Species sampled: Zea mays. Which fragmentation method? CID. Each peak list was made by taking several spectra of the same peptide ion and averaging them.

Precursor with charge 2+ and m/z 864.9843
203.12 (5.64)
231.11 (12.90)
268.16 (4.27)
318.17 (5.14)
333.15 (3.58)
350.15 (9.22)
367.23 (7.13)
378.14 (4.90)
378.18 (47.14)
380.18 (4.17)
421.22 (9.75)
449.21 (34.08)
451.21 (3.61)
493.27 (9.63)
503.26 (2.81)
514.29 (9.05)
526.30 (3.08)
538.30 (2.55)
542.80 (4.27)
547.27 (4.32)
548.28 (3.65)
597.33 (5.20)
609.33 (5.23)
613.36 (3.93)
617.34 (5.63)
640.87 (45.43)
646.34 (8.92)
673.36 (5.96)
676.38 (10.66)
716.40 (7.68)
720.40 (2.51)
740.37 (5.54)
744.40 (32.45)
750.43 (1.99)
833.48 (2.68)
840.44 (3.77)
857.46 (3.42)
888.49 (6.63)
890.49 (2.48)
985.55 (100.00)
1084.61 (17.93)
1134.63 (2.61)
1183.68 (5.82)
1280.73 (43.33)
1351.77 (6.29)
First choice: VMFAPVVPPVMLAMVK (high)
Modifications: none
Calculated monoisotopic mass: 1727.9540 Da
Bond coverage: 7 of 15
Annotation: 203.12 a2+, 231.11 b2+, 268.16 int(APV), 350.15 int(MFA), 367.23 int(APVV), 378.18 b3+, 421.22 a4+, 449.21 b4+, 493.27 y9++, 538.30 int(PPVML), 542.80 y10++, 609.33 int(PPVMLA), 640.87 y12++, 676.38 y13++, 716.40 a7+, 744.40 b7+, 888.49 y8+, 985.55 y9+, 1084.61 y10+, 1183.68 y11+, 1280.73 y12+, 1351.77 y13+